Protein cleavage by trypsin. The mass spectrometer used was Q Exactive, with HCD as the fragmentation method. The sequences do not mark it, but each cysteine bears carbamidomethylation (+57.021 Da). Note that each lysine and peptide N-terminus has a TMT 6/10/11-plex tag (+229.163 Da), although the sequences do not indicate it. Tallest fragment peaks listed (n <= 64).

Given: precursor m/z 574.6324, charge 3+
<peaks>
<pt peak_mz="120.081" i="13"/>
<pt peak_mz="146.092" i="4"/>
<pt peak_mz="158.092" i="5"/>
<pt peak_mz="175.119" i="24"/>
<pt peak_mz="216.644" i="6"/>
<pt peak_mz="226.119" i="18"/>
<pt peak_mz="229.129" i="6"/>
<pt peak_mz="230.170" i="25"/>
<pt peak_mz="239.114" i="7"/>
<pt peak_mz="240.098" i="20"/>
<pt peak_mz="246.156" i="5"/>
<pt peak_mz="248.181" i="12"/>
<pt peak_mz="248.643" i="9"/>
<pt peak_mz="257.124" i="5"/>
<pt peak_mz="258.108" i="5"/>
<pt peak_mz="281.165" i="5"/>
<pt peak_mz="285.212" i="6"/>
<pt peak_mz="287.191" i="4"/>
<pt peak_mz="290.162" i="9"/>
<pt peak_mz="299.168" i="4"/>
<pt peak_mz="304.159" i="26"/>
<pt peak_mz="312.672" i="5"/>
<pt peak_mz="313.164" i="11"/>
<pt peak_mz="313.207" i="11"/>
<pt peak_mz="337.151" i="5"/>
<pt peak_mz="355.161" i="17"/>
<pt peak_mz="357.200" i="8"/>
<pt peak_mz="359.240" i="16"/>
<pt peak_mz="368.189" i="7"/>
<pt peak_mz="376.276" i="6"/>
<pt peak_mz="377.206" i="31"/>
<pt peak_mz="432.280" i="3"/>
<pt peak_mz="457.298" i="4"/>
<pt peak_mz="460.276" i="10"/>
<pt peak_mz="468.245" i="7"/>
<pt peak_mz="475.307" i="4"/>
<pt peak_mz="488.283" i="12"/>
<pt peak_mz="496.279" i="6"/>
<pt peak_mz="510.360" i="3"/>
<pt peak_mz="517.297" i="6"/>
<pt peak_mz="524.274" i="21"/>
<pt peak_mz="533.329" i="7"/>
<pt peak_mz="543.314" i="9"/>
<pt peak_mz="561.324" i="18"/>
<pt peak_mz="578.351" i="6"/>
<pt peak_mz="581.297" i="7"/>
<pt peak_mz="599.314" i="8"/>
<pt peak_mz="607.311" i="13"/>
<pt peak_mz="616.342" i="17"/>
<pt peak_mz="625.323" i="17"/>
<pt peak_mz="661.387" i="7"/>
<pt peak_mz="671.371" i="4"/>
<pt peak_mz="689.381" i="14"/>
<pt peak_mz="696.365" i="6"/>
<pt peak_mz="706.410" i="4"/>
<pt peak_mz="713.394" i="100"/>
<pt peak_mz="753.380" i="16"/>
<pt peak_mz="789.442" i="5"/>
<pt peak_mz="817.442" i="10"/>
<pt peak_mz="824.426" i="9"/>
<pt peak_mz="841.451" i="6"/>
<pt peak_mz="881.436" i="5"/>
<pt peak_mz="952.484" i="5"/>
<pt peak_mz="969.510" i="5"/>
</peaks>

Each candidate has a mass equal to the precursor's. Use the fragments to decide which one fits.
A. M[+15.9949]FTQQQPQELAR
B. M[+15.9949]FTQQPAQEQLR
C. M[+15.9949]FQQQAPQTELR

Best fit: A
Matches (b and y ions) = 14 for A, 8 for B and 3 for C.

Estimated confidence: firm, 99%
Identified fragments: 175.119 -> y1 | 246.156 -> y2 | 359.240 -> y3 | 488.283 -> y4 | 616.342 -> y5 | 713.394 -> y6 | 357.200 -> y6(2+) | 841.451 -> y7 | 969.510 -> y8 | 377.206 -> b1 | 524.274 -> b2 | 625.323 -> b3 | 753.380 -> b4 | 881.436 -> b5 | 158.092 -> y1-NH3 | 229.129 -> y2-NH3 | 599.314 -> y5-NH3 | 696.365 -> y6-NH3 | 824.426 -> y7-NH3 | 952.484 -> y8-NH3 | 460.276 -> b2-CH4SO | 561.324 -> b3-CH4SO | 607.311 -> b3-H2O | 689.381 -> b4-CH4SO | 817.442 -> b5-CH4SO | 496.279 -> a2 | 226.119 -> int QP | 240.098 -> int QE-H2O | 257.124 -> int QQ | 258.108 -> int QE | 337.151 -> int PQE-H2O | 355.161 -> int PQE | 468.245 -> int PQEL | 120.081 -> Imm-F | 230.170 -> cleaved tag